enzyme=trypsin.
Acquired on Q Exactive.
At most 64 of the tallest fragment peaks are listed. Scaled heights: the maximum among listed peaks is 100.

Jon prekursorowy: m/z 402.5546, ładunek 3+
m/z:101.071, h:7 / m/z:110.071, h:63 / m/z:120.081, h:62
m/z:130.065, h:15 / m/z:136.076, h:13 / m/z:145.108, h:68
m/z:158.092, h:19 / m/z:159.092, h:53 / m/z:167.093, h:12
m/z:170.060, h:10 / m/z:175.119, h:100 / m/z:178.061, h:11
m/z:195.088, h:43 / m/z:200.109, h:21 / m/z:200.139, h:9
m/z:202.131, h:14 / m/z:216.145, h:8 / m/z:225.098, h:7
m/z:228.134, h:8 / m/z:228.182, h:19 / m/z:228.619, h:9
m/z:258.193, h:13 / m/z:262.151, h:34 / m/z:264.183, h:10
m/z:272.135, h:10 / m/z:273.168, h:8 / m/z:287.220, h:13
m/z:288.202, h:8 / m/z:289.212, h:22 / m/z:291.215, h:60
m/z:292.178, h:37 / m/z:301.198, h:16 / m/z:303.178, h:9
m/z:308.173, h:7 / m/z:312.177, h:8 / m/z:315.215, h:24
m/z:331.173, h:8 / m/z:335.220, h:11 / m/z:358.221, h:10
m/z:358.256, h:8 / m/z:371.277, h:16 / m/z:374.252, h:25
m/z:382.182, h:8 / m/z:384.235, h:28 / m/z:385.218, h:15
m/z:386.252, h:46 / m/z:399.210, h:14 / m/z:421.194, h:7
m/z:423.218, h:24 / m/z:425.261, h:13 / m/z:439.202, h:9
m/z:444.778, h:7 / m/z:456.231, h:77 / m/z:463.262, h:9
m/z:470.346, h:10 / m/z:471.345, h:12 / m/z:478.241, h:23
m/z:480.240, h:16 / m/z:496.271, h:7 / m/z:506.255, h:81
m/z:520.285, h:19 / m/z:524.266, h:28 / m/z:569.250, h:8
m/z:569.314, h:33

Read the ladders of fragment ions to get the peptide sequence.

The neutral mass of the precursor (m/z 402.5546, 3+) is 1204.642 Da.

Reading the y ions from the C-terminus, with water plus a proton (19.018) as the start:
y1 175.119: +156.101 = R
y2 262.151: +87.032 = S
y3 399.210: +137.059 = H
y4 456.231: +57.021 = G
y5 569.314: +113.083 = L/I
The gap from the last y ion to the whole peptide (MH+) is 636.34, which corresponds to unidentified residues

Stepping through the b ions from the N-terminus, beginning from a proton (1.007):
b1 292.178: +291.171 = F with the terminal +144.10
b2 423.218: +131.040 = M
b3 524.266: +101.048 = T

Joining the ladders at b 524.266 and y 569.314: 113.08 = L/I

Calculated mass 1204.651 Da; matched peptide (itraq4)-FMTLLGHSR. Caveat: nothing in these steps tells L from I.

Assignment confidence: 90%
Marked peaks: y1 = 175.119, b3-H2O = 506.255, y4 = 456.231, tag ion = 145.108, imm(H) = 110.071, imm(F) = 120.081, int. GH = 195.088, b1 = 292.178, y2 = 262.151, y5 = 569.314, b3 = 524.266, b2 = 423.218, y3++ = 200.109, y1-NH3 = 158.092, y3 = 399.210, int. GH-CO = 167.093, a1 = 264.183, y4-NH3 = 439.202, y4++ = 228.619, y3-NH3 = 382.182, a3 = 496.271, int. LGH = 308.173, int. HS = 225.098